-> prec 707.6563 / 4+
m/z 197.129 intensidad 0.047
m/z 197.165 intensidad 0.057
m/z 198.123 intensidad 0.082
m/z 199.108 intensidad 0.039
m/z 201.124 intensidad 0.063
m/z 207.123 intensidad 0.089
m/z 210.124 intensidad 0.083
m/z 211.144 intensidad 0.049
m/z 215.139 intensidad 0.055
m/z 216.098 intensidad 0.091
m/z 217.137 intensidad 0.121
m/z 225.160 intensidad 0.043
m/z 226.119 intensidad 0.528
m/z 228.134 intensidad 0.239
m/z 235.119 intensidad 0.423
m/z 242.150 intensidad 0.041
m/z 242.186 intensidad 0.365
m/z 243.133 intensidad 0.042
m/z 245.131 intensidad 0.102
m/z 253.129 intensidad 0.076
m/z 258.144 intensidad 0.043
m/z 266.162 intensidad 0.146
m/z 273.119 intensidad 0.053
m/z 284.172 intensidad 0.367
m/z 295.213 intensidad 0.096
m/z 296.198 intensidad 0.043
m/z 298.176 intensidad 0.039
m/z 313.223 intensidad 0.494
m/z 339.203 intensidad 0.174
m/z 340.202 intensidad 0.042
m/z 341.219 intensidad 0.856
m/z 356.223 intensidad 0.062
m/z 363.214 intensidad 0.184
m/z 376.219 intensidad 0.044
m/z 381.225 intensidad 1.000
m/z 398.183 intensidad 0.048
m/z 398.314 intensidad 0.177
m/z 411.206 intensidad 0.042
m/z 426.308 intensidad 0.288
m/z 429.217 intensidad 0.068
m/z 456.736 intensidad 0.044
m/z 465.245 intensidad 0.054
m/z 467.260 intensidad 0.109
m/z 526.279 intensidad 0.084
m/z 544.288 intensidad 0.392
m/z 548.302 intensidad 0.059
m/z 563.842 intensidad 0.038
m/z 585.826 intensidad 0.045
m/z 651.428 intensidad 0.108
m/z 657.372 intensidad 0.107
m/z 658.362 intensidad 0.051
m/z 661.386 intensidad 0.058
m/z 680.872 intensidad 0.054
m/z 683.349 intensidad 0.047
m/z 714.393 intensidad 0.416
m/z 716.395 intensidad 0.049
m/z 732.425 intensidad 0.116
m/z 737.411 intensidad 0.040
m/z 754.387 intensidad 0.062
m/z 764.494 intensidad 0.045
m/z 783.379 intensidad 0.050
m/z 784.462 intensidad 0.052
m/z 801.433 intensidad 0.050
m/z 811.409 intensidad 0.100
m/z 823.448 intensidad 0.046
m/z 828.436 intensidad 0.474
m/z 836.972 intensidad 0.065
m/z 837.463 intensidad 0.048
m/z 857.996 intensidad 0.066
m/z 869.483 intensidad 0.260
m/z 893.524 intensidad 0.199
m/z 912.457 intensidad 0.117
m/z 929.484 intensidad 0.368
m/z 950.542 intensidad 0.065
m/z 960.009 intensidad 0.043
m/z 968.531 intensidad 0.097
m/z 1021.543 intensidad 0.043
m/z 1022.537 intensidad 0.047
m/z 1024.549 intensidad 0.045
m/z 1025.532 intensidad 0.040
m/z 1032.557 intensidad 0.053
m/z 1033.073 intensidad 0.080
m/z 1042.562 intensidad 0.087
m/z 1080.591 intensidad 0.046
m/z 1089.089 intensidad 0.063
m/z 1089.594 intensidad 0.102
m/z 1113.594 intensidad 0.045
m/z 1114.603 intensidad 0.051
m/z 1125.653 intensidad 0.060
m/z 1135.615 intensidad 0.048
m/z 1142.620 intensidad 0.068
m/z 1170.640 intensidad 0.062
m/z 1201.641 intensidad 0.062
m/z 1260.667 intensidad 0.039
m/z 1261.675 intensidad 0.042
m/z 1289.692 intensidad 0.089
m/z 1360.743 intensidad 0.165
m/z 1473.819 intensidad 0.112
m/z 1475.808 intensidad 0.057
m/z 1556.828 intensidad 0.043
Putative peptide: IKAIPQLQGYLRSVFALTNGIYPHK
Match confidence: 99%
Chemical formula: C133H211N35O33 | Precursor mass error: +1.9 ppm | Intensity explained: 68% | Bond coverage: 16 of 24 | From protein: Large ribosomal subunit protein eL6 (RPL6, Q02878) | Protein positions: 261-285 | Protein's organism: Homo sapiens
Fragment assignments: int LT-H2O 197.129; int PQ-CO 198.123; int PH-CO 207.123; int IP 211.144; int LT 215.139; int TN 216.098; b2-NH3 225.160; int PQ 226.119; int PH 235.119; int QL 242.150; b2 242.186; y2-H2O 266.162; int TNG 273.119; y2 284.172; b3-H2O 295.213; b3-NH3 296.198; b3 313.223; int IPQ 339.203; y3-H2O 363.214; y3 381.225; int YPH 398.183; a4 398.314; b4 426.308; y8-NH3(2+) 456.736; y8(2+) 465.245; int PQLQ 467.260; y4-H2O 526.279; y4 544.288; y10-H2O(2+) 548.302; b6 651.428; y5 657.372; y6 714.393; b7 764.494; b14(2+) 784.462; y21(3+) 801.433; y7-NH3 811.409; y7 828.436; b15(2+) 857.996; b16(2+) 893.524; y8-NH3 912.457; y8 929.484; y17-NH3(2+) 960.009; y17(2+) 968.531; y9-H2O 1024.549; y9-NH3 1025.532; y18(2+) 1032.557; y9 1042.562; y19-NH3(2+) 1080.591; y19(2+) 1089.089; y19(2+) iso1 1089.594; y10 1113.594; y10 iso1 1114.603; y21(2+) 1201.641; y11 1260.667; y11 iso1 1261.675

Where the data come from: This one is from Homo sapiens. Sample conditions: material: cell line; strain: CAOV3. The sample was digested using trypsin. Peptide fragmentation: HCD.